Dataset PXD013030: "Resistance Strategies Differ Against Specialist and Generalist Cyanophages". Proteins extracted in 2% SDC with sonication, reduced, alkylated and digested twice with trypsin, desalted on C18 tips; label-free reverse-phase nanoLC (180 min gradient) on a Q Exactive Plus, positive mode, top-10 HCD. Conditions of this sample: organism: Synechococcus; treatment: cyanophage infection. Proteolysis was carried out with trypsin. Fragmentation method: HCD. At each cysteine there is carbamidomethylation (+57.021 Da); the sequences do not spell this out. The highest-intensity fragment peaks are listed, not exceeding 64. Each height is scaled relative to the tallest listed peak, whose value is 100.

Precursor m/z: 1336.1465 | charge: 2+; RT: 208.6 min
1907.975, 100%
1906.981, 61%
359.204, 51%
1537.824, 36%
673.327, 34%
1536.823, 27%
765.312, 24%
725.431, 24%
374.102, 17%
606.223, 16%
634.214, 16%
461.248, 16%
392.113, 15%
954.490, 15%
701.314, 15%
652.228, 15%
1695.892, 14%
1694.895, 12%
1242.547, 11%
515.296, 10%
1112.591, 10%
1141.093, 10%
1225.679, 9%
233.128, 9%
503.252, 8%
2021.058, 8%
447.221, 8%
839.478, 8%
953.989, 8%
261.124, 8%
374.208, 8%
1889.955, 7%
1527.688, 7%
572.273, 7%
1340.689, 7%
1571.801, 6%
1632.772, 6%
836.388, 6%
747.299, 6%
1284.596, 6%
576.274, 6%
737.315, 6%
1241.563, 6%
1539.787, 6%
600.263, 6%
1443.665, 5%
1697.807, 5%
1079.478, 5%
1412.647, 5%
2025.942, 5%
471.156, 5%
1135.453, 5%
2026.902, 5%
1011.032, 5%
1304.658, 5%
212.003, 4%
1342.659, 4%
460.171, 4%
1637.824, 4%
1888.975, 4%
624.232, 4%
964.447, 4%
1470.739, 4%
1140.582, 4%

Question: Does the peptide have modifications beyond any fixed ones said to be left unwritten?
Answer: Yes, the peptide has oxidation on M3.

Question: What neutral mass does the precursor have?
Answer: (m/z − 1.00728) × 2 = 2670.278 Da.

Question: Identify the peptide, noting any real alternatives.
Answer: EDM(ox)PYLPDGTPVDICLNPLGVPSR
Match confidence: 99%
Next best: none

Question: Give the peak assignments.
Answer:
  1907.98 y18+ isotope
  1906.98 y18+
  359.20 y3+
  1537.82 y14+ isotope
  1536.82 y14+
  765.31 b6+
  725.43 y7+
  374.10 b3-H2O+
  634.21 b5-H2O+
  392.11 b3+
  954.49 y18++ isotope
  701.31 b6-CH4SO+
  652.23 b5+
  1695.89 y16+ isotope
  1694.90 y16+
  515.30 y5+
  1112.59 y10+
  1141.09 y21++ isotope
  1225.68 y11+
  233.13 int. PY-CO
  839.48 y8+
  953.99 y18++
  261.12 int. PY
  374.21 int. PYL
  1889.96 y18-NH3+
  1340.69 y12+
  747.30 b6-H2O+
  737.32 a6+
  471.16 b4-H2O+
  1135.45 b10+
  2026.90 b18-NH3+
  1888.98 y18-H2O+
  624.23 a5+
  1140.58 y21++

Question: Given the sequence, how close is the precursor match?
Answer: The theoretical value, m/z 1336.1407, yields a relative error of +4.3 ppm.

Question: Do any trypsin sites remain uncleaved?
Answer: No, none.